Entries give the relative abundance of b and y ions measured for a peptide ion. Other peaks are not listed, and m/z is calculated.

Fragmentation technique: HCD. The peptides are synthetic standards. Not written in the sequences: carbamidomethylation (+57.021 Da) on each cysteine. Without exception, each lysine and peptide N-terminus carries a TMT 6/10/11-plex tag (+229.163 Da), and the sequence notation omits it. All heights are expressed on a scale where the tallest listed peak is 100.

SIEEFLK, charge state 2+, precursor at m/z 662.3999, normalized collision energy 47
317.202;100 "b1"
376.276;59 "y1"
430.286;30 "b2"
489.360;22 "y2"
559.329;48 "b3"
636.428;15 "y3"
688.371;51 "b4"
765.471;6 "y4"
835.440;16 "b5"
894.513;5 "y5"
948.524;3 "b6"
1007.597;1 "y6"

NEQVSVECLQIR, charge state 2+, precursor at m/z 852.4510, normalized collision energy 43
175.119;91 "y1"
288.203;16 "y2"
344.213;66 "b1"
473.256;65 "b2"
529.346;16 "y4"
601.314;100 "b3"
689.376;40 "y5"
700.383;55 "b4"
787.415;63 "b5"
818.419;11 "y6"
886.483;23 "b6"
917.487;12 "y7"
1004.519;21 "y8"
1015.526;27 "b7"
1103.588;8 "y9"
1231.646;11 "y10"

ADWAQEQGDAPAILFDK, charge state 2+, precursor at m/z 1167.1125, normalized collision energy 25
301.207;8 "b1"
376.276;100 "y1"
416.234;58 "b2"
491.303;16 "y2"
602.314;16 "b3"
638.371;24 "y3"
673.351;19 "b4"
751.455;33 "y4"
801.409;20 "b5"
864.539;7 "y5"
930.452;27 "b6"
935.576;4 "y6"
1032.629;42 "y7"
1058.510;20 "b7"
1103.666;82 "y8"
1115.532;4 "b8"
1218.693;5 "y9"
1230.559;59 "b9"
1275.715;15 "y10"
1301.596;19 "b10"
1403.773;8 "y11"
1469.686;3 "b12"
1532.816;3 "y12"

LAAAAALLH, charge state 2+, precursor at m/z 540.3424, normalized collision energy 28
156.077;100 "y1"
269.161;30 "y2"
343.254;2 "b1"
382.245;5 "y3"
414.291;2 "b2"
453.282;1 "y4"
485.328;2 "b3"
556.366;6 "b4"
627.403;15 "b5"
666.393;1 "y7"
698.440;63 "b6"
737.430;2 "y8"
811.524;99 "b7"
924.608;83 "b8"

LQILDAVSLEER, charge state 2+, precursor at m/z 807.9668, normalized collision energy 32
175.119;47 "y1"
304.162;67 "y2"
343.254;59 "b1"
433.204;4 "y3"
471.313;50 "b2"
546.288;5 "y4"
584.397;36 "b3"
633.320;12 "y5"
697.481;24 "b4"
732.389;7 "y6"
803.426;100 "y7"
812.508;89 "b5"
883.545;28 "b6"
918.453;24 "y8"
982.613;33 "b7"
1031.537;35 "y9"
1069.646;16 "b8"
1144.621;28 "y10"
1182.729;6 "b9"
1272.679;44 "y11"
1311.772;30 "b10"
1440.815;17 "b11"

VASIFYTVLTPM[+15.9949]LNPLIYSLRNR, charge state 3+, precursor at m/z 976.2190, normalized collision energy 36
175.119;18 "y1"
279.677;1 "y4(2+)"
289.162;8 "y2"
323.193;2 "y5(2+)"
329.239;43 "b1"
400.276;28 "b2"
404.725;4 "y6(2+)"
445.263;2 "y3"
461.267;5 "y7(2+)"
487.308;38 "b3"
558.347;4 "y4"
566.335;35 "y9(2+)"
600.392;70 "b4"
623.357;14 "y10(2+)"
645.379;5 "y5"
679.899;11 "y11(2+)"
747.460;100 "b5"
801.943;15 "y13(2+)"
808.442;14 "y6"
852.467;4 "y14(2+)"
909.009;4 "y15(2+)"
910.524;54 "b6"
921.526;10 "y7"
958.543;4 "y16(2+)"
1009.067;4 "y17(2+)"
1011.571;72 "b7"
1034.611;5 "y8"
1090.598;8 "y18(2+)"
1110.640;42 "b8"
1131.663;34 "y9"
1164.133;8 "y19(2+)"
1223.724;41 "b9"
1245.706;20 "y10"
1264.191;3 "y21(2+)"
1299.709;13 "y22(2+)"
1324.771;35 "b10"
1358.790;7 "y11"
1376.769;3 "b22(2+)"
1602.878;4 "y13"
1703.926;2 "y14"